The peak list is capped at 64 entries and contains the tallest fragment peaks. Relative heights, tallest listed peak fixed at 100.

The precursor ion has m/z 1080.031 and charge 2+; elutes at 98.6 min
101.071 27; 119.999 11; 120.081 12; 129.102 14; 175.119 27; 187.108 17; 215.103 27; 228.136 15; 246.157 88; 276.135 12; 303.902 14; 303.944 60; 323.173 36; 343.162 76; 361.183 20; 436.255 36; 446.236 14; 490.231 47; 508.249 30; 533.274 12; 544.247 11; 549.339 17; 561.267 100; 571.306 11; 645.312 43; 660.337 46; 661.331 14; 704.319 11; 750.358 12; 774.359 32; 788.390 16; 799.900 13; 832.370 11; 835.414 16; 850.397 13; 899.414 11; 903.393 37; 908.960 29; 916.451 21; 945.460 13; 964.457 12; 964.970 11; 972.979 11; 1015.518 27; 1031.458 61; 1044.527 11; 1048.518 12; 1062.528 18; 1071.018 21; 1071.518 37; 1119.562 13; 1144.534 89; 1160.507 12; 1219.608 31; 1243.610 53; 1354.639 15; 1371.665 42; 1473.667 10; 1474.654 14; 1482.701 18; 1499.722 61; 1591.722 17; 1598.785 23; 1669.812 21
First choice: DVQFAVQQVLQEEHFDAR
Est. probability: 0.99
Not ruled out: none
Modifications: none; Calculated monoisotopic mass: 2158.0443 Da; Backbone bonds with an ion: 16 of 17; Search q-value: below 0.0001; Source protein: Acylamino-acid-releasing enzyme (Apeh, Q8R146); Protein's organism: Mus musculus; Measured neutral mass: 2158.047 Da
What each peak is: 101.07: Q immonium; 120.08: F immonium; 175.12: y1; 187.11: a2; 215.10: b2; 228.14: internal VQ; 246.16: y2; 276.14: internal QF; 343.16: b3; 361.18: y3; 446.24: internal VQFA; 490.23: b4; 508.25: y4; 533.27: a5; 544.25: b5-NH3; 561.27: b5; 645.31: y5; 660.34: b6; 750.36: y12^2+; 774.36: y6; 788.39: b7; 799.90: y13^2+; 835.41: y14^2+; 899.41: b8-NH3; 903.39: y7; 908.96: y15^2+; 916.45: b8; 964.46: y16-NH3^2+; 972.98: y16^2+; 1015.52: b9; 1031.46: y8; 1071.02: parent-H2O^2+; 1071.52: parent-NH3^2+; 1144.53: y9; 1243.61: y10; 1354.64: y11-NH3; 1371.67: y11; 1482.70: y12-NH3; 1499.72: y12; 1598.79: y13; 1669.81: y14

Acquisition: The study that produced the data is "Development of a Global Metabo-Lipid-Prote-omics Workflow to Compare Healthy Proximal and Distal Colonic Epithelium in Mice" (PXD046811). The specimen is from Mus musculus. Sample conditions: genotype: wild type; health: healthy. Digest: trypsin. How were the spectra acquired? On Q Exactive HF-X, using HCD.